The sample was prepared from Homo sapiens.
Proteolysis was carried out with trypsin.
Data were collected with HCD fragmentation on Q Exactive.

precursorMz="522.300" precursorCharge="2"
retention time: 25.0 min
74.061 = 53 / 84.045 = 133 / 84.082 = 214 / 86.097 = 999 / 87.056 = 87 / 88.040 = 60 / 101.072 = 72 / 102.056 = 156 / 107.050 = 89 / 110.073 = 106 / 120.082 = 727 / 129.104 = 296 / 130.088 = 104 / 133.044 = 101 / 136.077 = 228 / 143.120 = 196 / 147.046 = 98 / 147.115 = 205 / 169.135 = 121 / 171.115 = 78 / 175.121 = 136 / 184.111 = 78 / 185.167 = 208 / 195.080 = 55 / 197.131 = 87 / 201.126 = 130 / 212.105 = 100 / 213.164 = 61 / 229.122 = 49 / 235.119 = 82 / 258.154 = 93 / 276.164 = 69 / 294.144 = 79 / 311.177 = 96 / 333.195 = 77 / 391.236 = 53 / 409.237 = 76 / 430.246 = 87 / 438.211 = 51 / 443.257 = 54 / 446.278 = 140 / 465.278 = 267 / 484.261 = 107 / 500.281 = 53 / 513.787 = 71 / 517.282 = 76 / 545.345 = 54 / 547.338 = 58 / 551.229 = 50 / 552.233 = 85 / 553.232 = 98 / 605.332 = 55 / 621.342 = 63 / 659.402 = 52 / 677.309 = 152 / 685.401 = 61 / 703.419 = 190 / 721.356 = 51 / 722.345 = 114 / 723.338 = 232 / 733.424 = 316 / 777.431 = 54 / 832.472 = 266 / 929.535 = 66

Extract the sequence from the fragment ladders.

Neutral precursor mass: 1042.585 Da, from m/z 522.300 at charge 2+.

From a start of water plus a proton (19.018), the y ions read from the C-terminal end:
y1 147.115: +128.097 = K
y3 391.236: +244.121 = a gap, perhaps F + P, or L/I + M
y4 547.338: +156.102 = R
y5 733.424: +186.086 = W
y7 929.535: +196.111 = a gap, perhaps P + V
End of the y ladder to MH+: 114.06 = N

Here is the b series, read from the N-terminus and starting from a proton (1.007):
b2 212.105: +211.098 = a gap, perhaps N + P
b3 311.177: +99.072 = V

b 212.105 plus y 929.535 differs from the neutral mass plus two protons by 97.04 = P

These singly charged ions give only part of the sequence: NPVWR<gap 244.121>K.

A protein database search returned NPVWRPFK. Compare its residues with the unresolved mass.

244.121 Da is PF, whose residues add up to 244.121.
Calculated mass 1042.571 Da; observed 1042.585 Da.

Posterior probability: 99%
Fragment ions:
m/z 84.082: imm. K-NH3
m/z 87.056: a1
m/z 120.082: imm. F
m/z 129.104: y1-H2O
m/z 130.088: y1-NH3
m/z 147.115: y1
m/z 184.111: a2
m/z 195.080: b2-NH3
m/z 212.105: b2
m/z 294.144: b3-NH3
m/z 311.177: b3
m/z 391.236: y3
m/z 465.278: y7²⁺
m/z 513.787: precursor-NH3²⁺
m/z 547.338: y4
m/z 733.424: y5
m/z 832.472: y6
m/z 929.535: y7